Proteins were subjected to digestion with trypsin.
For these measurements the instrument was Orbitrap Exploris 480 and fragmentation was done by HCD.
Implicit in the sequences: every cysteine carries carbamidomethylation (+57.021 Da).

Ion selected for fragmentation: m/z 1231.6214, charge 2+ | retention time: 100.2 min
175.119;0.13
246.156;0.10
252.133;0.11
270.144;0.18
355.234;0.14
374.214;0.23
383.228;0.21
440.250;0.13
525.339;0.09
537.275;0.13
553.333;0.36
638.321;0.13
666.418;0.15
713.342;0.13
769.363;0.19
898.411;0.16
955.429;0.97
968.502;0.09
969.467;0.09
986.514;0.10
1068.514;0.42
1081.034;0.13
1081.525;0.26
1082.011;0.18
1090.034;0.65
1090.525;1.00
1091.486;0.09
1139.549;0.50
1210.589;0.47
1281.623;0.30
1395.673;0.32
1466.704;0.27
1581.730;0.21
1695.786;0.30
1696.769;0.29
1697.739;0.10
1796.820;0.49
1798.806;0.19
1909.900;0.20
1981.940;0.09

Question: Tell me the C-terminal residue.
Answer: Arginine (R).

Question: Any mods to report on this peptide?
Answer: None to report.

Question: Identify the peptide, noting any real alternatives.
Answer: LGIPTALTNDANAAAIGEMTYGAAR - 0.99

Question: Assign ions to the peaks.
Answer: y1 = 175.119, y2 = 246.156, y4 = 374.214, y5 = 537.275, y6 = 638.321, y7 = 769.363, y8 = 898.411, y9 = 955.429, y10 = 1068.514, y11 = 1139.549, y12 = 1210.589, y13 = 1281.623, y14 = 1395.673, y15 = 1466.704, y16 = 1581.730, y17 = 1695.786, y18 = 1796.820, y19 = 1909.900, y22++ = 1090.034, b6 = 553.333, b7 = 666.418, a6 = 525.339, internal PTA-H2O = 252.133, internal PTA = 270.144, internal IPTA = 383.228

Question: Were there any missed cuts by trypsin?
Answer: No site was missed.

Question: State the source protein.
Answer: ROK family transcriptional repressor, with glucokinase domain (BT_2493, Q8A4V4, Bacteroides thetaiotaomicron), residues 108 to 132 (other genes whose proteins hold it: 5).

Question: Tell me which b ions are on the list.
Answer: b6 and b7.

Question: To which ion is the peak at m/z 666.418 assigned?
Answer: The peak at m/z 666.418 is assigned to b7, which represents the first 7 residues (LGIPTAL), charge 1+.